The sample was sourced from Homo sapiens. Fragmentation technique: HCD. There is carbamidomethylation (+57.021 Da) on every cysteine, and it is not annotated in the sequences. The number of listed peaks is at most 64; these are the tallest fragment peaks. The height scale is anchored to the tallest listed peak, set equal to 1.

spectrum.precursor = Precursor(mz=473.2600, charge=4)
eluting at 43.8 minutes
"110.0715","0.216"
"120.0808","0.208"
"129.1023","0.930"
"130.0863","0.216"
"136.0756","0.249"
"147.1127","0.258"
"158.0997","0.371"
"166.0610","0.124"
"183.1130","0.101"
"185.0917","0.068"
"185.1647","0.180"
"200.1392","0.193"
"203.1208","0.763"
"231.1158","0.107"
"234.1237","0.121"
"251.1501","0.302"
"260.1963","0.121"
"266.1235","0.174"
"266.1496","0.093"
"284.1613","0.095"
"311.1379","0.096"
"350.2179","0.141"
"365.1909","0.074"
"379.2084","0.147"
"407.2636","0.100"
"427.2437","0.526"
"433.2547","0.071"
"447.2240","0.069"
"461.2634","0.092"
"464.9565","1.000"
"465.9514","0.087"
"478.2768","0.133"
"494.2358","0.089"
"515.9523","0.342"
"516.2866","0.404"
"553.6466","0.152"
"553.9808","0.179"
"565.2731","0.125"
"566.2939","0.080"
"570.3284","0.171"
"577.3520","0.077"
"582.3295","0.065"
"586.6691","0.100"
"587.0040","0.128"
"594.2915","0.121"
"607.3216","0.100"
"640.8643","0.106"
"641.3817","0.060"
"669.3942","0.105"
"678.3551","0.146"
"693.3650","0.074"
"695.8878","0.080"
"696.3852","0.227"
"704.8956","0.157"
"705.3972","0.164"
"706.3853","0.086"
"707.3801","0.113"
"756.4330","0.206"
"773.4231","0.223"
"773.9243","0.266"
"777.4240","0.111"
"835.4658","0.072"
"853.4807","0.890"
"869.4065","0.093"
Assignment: MVIHQ[Deamidated]VEAKPSVYFIK, probability 75%; alternatively MVIHQVEAKPSVYFIK with an M+1 precursor, probability 25%
A deamidated peptide is hard to tell from a heavier isotope of the unmodified one.
Measured neutral mass: 1889.011 Da
Explained peaks (best match): y(1)-H2O = 129.1023, y(7) = 853.4807, a(2) = 203.1208, y(7)++ = 427.2437, y(13)+++ = 516.2866, internal IH = 251.1501, y(13)++ = 773.9243, y(1) = 147.1127, imm(Y) = 136.0756, y(12)-H2O++ = 696.3852, imm(H) = 110.0715, y(1)-NH3 = 130.0863, imm(F) = 120.0808, y(6) = 756.4330, internal AK = 200.1392, y(14)+++ = 553.9808, y(4) = 570.3284, y(12)++ = 705.3972, internal VIH = 350.2179, y(15)+++ = 587.0040, y(2) = 260.1963, internal PSVYF = 594.2915, internal PSVYFI = 707.3801, b(2) = 231.1158, y(11)++ = 640.8643, y(5) = 669.3942, y(3) = 407.2636, internal YF = 311.1379, internal PSV = 284.1613, internal PSV-H2O = 266.1496, y(7)-H2O = 835.4658, internal PSVY = 447.2240, internal PS = 185.0917, y(10)-H2O++ = 582.3295